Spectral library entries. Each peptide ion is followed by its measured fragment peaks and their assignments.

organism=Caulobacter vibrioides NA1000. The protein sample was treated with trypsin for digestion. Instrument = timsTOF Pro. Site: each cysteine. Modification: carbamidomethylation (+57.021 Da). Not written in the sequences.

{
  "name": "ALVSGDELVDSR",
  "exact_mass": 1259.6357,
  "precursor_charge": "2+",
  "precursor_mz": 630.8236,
  "data": [[239.171, 15], [244.131, 12, "internal-VSG"], [262.150, 118, "y2"], [279.094, 12], [284.195, 25, "b3"], [302.097, 11, "internal-GDE"], [311.169, 14], [316.138, 12], [328.188, 14, "internal-LVD"], [329.184, 13], [353.219, 14, "b4-H2O"], [359.153, 15, "internal-VSGD"], [360.195, 11], [367.136, 11], [369.204, 14], [371.117, 19], [371.227, 20, "b4"], [377.179, 117, "y3"], [389.121, 22], [389.134, 12], [437.718, 11], [459.220, 18, "y4-NH3"], [474.224, 20], [476.246, 157, "y4"], [489.733, 32], [502.214, 36], [532.291, 15], [538.761, 155, "y10++"], [539.773, 12], [543.273, 12, "b6"], [549.301, 37], [573.250, 22], [573.281, 15], [589.328, 135, "y5"], [590.345, 25], [595.307, 12, "y11++"], [600.318, 11], [648.376, 36], [657.369, 14], [686.342, 17], [700.362, 11, "y6-H2O"], [716.312, 29], [718.371, 172, "y6"], [736.414, 36], [785.407, 25, "b8"], [815.374, 14, "y7-H2O"], [833.400, 94, "y7"], [890.419, 363, "y8"], [930.995, 20], [959.422, 30], [959.446, 20, "y9-H2O"], [977.417, 16], [977.451, 1000, "y9"], [1013.492, 27], [1014.494, 42], [1076.487, 16], [1076.519, 290, "y10"], [1126.577, 16], [1241.622, 59], [1258.724, 14], [1259.644, 27], [1475.746, 24], [1667.832, 14], [1959.954, 22]]
}
ID confidence: confident, 99%

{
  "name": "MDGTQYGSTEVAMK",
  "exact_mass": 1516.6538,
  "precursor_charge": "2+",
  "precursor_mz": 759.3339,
  "data": [[201.067, 71], [219.081, 75, "a2"], [247.107, 80], [263.136, 63], [273.119, 65], [293.129, 87], [304.095, 93, "b3"], [306.100, 74], [339.173, 74], [343.121, 71], [345.157, 65], [348.155, 149], [349.190, 130, "y3"], [351.108, 70], [369.117, 120], [373.143, 65], [373.201, 89], [377.149, 128, "a4"], [384.152, 72], [402.160, 131, "internal-DGTQ"], [405.148, 122, "b4"], [412.186, 145], [438.199, 76], [448.227, 72], [448.262, 150, "y4"], [449.254, 72], [450.197, 77, "internal-GTQY"], [480.196, 75], [515.195, 282, "b5-H2O"], [516.180, 100, "b5-NH3"], [533.201, 271, "b5"], [562.169, 71], [566.303, 67], [578.305, 63], [598.781, 72, "y11-H2O++"], [599.250, 63], [608.297, 81], [609.284, 122], [636.303, 64, "y12++"], [642.273, 77], [647.804, 76], [651.323, 71], [665.292, 69], [668.262, 99], [678.256, 267, "b6-H2O"], [679.346, 111], [696.264, 208, "b6"], [715.837, 98], [742.321, 67], [770.406, 64], [804.394, 117, "y8-H2O"], [822.364, 75], [822.402, 1000, "y8"], [837.337, 81], [985.462, 594, "y9"], [987.488, 96], [989.472, 172], [1097.490, 72], [1113.511, 141, "y10"], [1113.552, 103], [1368.598, 301, "y13-H2O"], [1499.648, 392], [1516.734, 337], [1519.702, 576]]
}
ID confidence: confident, 99%

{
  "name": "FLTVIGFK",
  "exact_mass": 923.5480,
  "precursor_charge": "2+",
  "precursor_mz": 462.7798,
  "data": [[218.147, 42], [233.164, 158, "a2"], [253.173, 36], [261.159, 71, "b2"], [283.138, 32], [290.184, 38], [294.182, 114, "y2"], [298.178, 38], [300.205, 24], [306.161, 41], [315.210, 29], [330.180, 59], [330.226, 26], [344.197, 44, "b3-H2O"], [351.201, 365, "y3"], [353.209, 61], [353.218, 30], [353.358, 26], [357.666, 30], [362.203, 24, "b3"], [363.183, 45], [363.210, 45], [371.228, 29, "internal-TVIG"], [374.239, 30], [415.271, 124], [445.165, 27], [454.279, 51], [455.258, 38], [465.278, 41], [472.292, 44], [474.277, 29], [481.251, 27], [494.279, 41], [500.286, 44], [501.168, 46], [508.241, 28], [509.144, 23], [517.307, 60], [519.300, 85], [540.253, 36], [544.328, 26], [554.223, 36], [563.354, 180, "y5"], [567.797, 35], [575.361, 26], [581.333, 23], [587.343, 33], [613.377, 24, "b6-H2O"], [614.181, 27], [622.379, 38], [628.359, 30], [647.388, 42, "y6-NH3"], [664.401, 1000, "y6"], [674.385, 92], [713.420, 71], [723.411, 24], [742.424, 34], [758.951, 24], [759.488, 82, "y7-H2O"], [769.457, 40], [777.479, 297, "y7"], [787.470, 29], [801.414, 28], [823.463, 23]]
}
ID confidence: confident, 99%

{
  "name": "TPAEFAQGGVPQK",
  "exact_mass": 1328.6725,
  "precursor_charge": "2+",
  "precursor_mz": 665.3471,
  "data": [[249.127, 44], [270.146, 75, "b3"], [298.141, 55, "internal-PAE"], [313.130, 45], [357.176, 56], [372.223, 308, "y3"], [379.210, 64], [380.221, 51], [399.186, 190, "b4"], [450.242, 53], [474.304, 65], [510.217, 43], [516.246, 74, "internal-PAEFA"], [525.267, 44], [528.247, 69, "b5-H2O"], [539.587, 43], [542.217, 52], [545.342, 59], [549.313, 61], [558.253, 43], [578.671, 44], [585.334, 56, "y6"], [585.663, 45], [602.261, 77], [608.613, 43], [608.750, 83], [617.294, 61, "b6"], [618.292, 64], [621.254, 55], [634.321, 49], [635.217, 43], [643.337, 47], [644.299, 69, "internal-PAEFAQ"], [647.199, 83], [649.704, 82], [655.869, 53], [657.265, 51], [667.217, 44], [696.355, 75, "y7-NH3"], [705.380, 43], [713.396, 89, "y7"], [726.814, 47], [731.403, 183], [743.337, 53], [784.424, 442, "y8"], [802.369, 93, "b8"], [808.377, 165], [857.412, 59], [859.389, 106, "b9"], [868.410, 84], [868.436, 57], [905.458, 186], [931.499, 281, "y9"], [941.446, 81, "b10-NH3"], [958.458, 248, "b10"], [976.479, 156], [988.370, 53], [1090.514, 162], [1090.549, 115], [1131.579, 226, "y11"], [1228.637, 300, "y12"], [1312.672, 155], [1329.625, 175], [1329.684, 1000, "parent"]]
}
ID confidence: confident, 99%

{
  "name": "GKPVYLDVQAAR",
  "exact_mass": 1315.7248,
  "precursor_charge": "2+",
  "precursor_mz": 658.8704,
  "data": [[213.087, 10], [283.172, 11, "b3"], [317.191, 18, "y3"], [349.186, 25], [360.191, 51, "internal-PVY"], [365.218, 27, "b4-NH3"], [382.245, 29, "b4"], [393.184, 18], [445.251, 57, "y4"], [468.250, 36, "y8++"], [473.275, 34, "internal-PVYL"], [528.285, 24, "b5-NH3"], [544.321, 73, "y5"], [545.308, 31, "b5"], [557.810, 14], [588.306, 19, "internal-PVYLD"], [617.370, 14], [630.865, 18], [772.430, 199, "y7"], [788.450, 27], [935.497, 279, "y8"], [937.491, 25], [1034.565, 63, "y9"], [1117.571, 18], [1131.617, 1000, "y10"], [1316.735, 367, "parent"]]
}
ID confidence: confident, 99%